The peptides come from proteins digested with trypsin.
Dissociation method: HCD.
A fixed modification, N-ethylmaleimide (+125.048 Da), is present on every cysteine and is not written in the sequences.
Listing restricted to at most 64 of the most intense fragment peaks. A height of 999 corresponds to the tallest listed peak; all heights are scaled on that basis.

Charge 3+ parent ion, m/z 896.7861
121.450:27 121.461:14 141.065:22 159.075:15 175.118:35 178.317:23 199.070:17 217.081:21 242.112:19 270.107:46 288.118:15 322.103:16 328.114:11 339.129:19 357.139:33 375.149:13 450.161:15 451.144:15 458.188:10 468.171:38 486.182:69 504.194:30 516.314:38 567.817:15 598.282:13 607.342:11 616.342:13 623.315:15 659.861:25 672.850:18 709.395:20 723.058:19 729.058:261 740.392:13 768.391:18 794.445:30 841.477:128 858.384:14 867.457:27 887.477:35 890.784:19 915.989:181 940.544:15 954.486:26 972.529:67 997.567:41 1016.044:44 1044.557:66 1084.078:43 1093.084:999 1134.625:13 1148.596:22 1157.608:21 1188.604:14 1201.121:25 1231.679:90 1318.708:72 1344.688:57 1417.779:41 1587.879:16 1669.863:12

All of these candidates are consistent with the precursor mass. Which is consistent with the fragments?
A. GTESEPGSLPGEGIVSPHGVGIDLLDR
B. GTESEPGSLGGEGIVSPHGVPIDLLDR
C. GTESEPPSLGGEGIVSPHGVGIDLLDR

B (GTESEPGSLGGEGIVSPHGVPIDLLDR).

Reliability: 0.99
Annotated peaks:
b2-H2O	141.065
b2	159.075
y1	175.118
internal-ES-H2O	199.070
internal-ES	217.081
internal-PGS	242.112
b3-H2O	270.107
b3	288.118
b4-H2O	357.139
b4	375.149
b5-H2O	486.182
b5	504.194
y4	516.314
y10++	567.817
y11-H2O++	607.342
y11++	616.342
y12++	659.861
y13++	709.395
y15++	794.445
y7	841.477
b9	858.384
y17++	887.477
p-H2O+++	890.784
y18++	915.989
y8	940.544
y19++	972.529
y9	997.567
y20++	1016.044
y21++	1044.557
y22-H2O++	1084.078
y22++	1093.084
y10	1134.625
y23-H2O++	1148.596
y23++	1157.608
y24++	1201.121
y11	1231.679
y12	1318.708
y13	1417.779
y15	1587.879